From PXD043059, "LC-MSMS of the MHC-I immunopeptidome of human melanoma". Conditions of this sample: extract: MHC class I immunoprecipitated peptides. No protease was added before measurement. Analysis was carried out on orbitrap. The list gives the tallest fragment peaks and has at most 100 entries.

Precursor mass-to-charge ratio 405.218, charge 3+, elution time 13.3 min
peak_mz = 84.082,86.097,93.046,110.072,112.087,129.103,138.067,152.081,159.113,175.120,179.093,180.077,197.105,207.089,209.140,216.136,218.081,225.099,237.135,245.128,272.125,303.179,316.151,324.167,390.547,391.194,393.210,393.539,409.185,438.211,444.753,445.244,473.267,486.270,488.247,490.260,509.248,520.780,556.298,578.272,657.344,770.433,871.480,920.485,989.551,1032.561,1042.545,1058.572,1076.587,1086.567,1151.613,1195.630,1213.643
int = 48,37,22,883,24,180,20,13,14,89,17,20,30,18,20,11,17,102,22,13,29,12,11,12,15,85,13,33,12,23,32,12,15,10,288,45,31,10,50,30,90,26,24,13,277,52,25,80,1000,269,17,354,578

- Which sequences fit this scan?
  HSTTLTNRQR
Probability: 99%

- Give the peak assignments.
  86.097 Imm-L/I; 110.072 Imm-H; 112.087 Imm-R-NH3; 175.120 y1; 197.105 a2; 207.089 b2-H2O; 225.099 b2; 303.179 y2; 409.185 b4-H2O; 444.753 y7++; 486.270 y8-H2O++; 556.298 y4-NH3; 657.344 y5-NH3; 770.433 y6-NH3; 871.480 y7-NH3; 989.551 y8; 1058.572 y9-H2O; 1076.587 y9; 1213.643 precursor
Likely also present: HSVNASKPSER, charge 3, m/z 404.54; its peaks: 324.167 b3; 391.194 y3; 438.211 b4; 488.247 y4; 509.248 b5